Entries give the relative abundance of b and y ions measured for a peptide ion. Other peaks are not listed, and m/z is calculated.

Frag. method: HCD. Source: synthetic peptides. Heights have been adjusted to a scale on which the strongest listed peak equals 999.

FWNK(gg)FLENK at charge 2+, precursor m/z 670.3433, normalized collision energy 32
147.113	699	y1
261.156	999	y2
334.155	260	b2
390.198	280	y3
503.282	789	y4
596.809	230	y8^2
650.351	310	y5
892.489	350	y6
1006.532	949	y7

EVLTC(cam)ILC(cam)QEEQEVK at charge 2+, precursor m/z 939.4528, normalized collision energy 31
147.113	180	y1
229.118	659	b2
246.181	180	y2
342.202	230	b3
375.224	120	y3
443.250	150	b4
503.282	230	y4
603.281	110	b5
632.325	220	y5
716.365	100	b6
718.331	40	y11^2
761.368	270	y6
768.855	20	y12^2
829.449	40	b7
889.426	280	y7
1049.457	929	y8
1162.541	999	y9
1246.581	20	b10
1275.625	350	y10
1435.656	350	y11
1536.703	210	y12
1649.787	50	y13

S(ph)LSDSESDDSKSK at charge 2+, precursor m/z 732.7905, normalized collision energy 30
147.113	110	y1
234.145	539	y2
281.090	280	b2
362.240	160	y3
368.122	80	b3
449.272	509	y4
491.720	160	y9^2
549.233	160	y10^2
564.299	340	y5
592.749	849	y11^2
649.291	130	y12^2
679.326	270	y6
766.358	829	y7
895.400	569	y8
982.432	999	y9
1097.459	699	y10
1184.491	629	y11

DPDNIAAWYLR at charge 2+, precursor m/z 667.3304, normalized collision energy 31
175.119	110	y1
213.087	140	b2
288.203	60	y2
328.114	160	b3
442.157	320	b4
451.266	130	y3
555.241	120	b5
609.817	20	y10^2
626.278	30	b6
637.346	220	y4
697.315	20	b7
708.383	370	y5
779.420	999	y6
892.504	200	y7
1006.547	170	y8
1121.574	130	y9

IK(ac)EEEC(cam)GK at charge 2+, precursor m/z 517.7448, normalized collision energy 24
147.113	20	y1
204.134	40	y2
284.197	470	b2
364.165	60	y3
413.239	80	b3
461.203	350	y7^2
493.208	50	y4
542.282	20	b4
622.250	150	y5
671.325	20	b5
751.293	999	y6
831.355	10	b6
921.398	260	y7

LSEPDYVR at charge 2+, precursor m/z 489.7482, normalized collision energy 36
175.119	270	y1
201.123	110	b2
274.187	110	y2
325.169	130	y5^2
437.251	549	y3
552.278	230	y4
649.330	999	y5
778.373	150	y6
865.405	370	y7

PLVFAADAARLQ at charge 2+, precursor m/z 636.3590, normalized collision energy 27
147.076	60	y1
211.144	999	b2
260.160	50	y2
310.213	579	b3
416.262	50	y3
457.281	110	b4
481.756	10	y9^2
487.299	60	y4
506.782	30	b10^2
528.318	80	b5
531.291	10	y10^2
558.336	90	y5
563.324	20	b11^2
599.355	40	b6
673.363	110	y6
714.382	20	b7
744.400	180	y7
815.437	180	y8
962.505	280	y9
1012.557	10	b10
1061.574	180	y10
1125.641	10	b11
1174.658	30	y11

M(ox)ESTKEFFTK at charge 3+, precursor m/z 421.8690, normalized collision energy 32
147.113	839	y1
198.118	60	y3^2
248.160	999	y2
271.652	70	y4^2
277.085	110	b2
395.229	659	y3
400.221	120	y6^2
450.745	140	y7^2
494.261	180	y8^2
542.297	659	y4
558.782	40	y9^2
671.340	490	y5
799.435	160	y6
900.483	30	y7

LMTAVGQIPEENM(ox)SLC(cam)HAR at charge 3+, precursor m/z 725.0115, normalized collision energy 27
175.119	30	y1
245.132	210	b2
246.156	30	y2
346.180	110	b3
383.215	40	y3
417.217	80	b4
445.702	10	y7^2
502.724	20	y8^2
516.285	40	b5
543.246	80	y4
567.245	30	y9^2
631.766	20	y10^2
656.330	30	y5
680.293	999	y11^2
701.365	20	b7
736.835	210	y12^2
743.362	70	y6
800.864	40	y13^2
814.449	20	b8
829.375	500	y14^2
878.909	230	y15^2
890.397	30	y7
911.502	10	b9
914.427	120	y16^2
964.951	240	y17^2
1004.440	60	y8
1030.472	20	y18^2
1133.483	30	y9
1262.525	30	y10
1359.578	500	y11
1472.662	30	y12

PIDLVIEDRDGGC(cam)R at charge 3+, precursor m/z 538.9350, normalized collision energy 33
175.119	30	y1
211.144	80	b2
326.171	120	b3
360.664	130	y6^2
418.177	100	y7^2
439.255	40	b4
449.193	100	y4
482.699	30	y8^2
538.324	30	b5
539.241	150	y9^2
564.219	20	y5
588.775	180	y10^2
645.317	300	y11^2
702.830	999	y12^2
759.372	350	y13^2

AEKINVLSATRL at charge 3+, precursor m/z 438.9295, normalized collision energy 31
201.087	30	b2
328.192	10	b6^2
329.182	20	b3
389.251	90	y3
442.266	50	b4
460.288	140	y4
547.320	999	y5
556.309	130	b5
655.377	250	b6
660.404	150	y6
759.472	10	y7
855.493	10	b8
873.515	20	y8

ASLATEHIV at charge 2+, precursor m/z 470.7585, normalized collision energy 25
118.086	80	y1
159.076	330	b2
231.170	30	y2
272.160	230	b3
343.198	150	b4
368.229	100	y3
391.724	300	y7^2
412.219	20	b8^2
435.240	80	y8^2
444.245	10	b5
497.272	110	y4
598.320	689	y5
669.357	999	y6
710.347	60	b7
782.441	390	y7
823.431	30	b8
869.473	100	y8

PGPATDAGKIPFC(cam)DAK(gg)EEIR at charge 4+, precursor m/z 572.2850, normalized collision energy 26
155.081	240	b2
175.119	120	y1
288.203	220	y2
323.171	110	b4
394.717	200	y5^2
398.203	30	b9^2
417.246	170	y3
424.219	40	b5
430.235	260	y6^2
454.745	390	b10^2
460.219	80	y10^3
487.749	80	y7^2
497.914	30	y11^3
503.272	70	b11^2
539.246	330	b6
546.288	679	y4
576.806	160	b12^2
580.951	70	b16^3
583.298	230	y14^3
610.283	80	b7
621.640	30	y15^3
641.298	60	y9^2
655.323	50	y16^3
656.821	50	b13^2
666.979	40	b18^3
667.305	180	b8
689.825	999	y10^2
711.353	490	y18^3
714.335	350	b14^2
730.360	340	y19^3
746.367	210	y11^2
749.853	80	b15^2
788.426	300	y5
795.400	210	b9
838.925	70	y13^2
859.463	120	y6
874.443	80	y14^2
908.484	80	b10
931.957	60	y15^2
974.490	120	y7
982.481	80	y16^2
1017.999	50	y17^2
1134.521	60	y8

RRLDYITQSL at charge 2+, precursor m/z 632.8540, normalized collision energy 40
132.102	652	y1
219.134	478	y2
313.210	217	b2
347.193	87	y3
352.696	999	b5^2
409.238	348	b6^2
426.294	130	b3
459.761	434	b7^2
523.791	565	b8^2
541.320	782	b4
567.307	174	b9^2
704.384	261	b5
817.468	87	b6
918.516	87	b7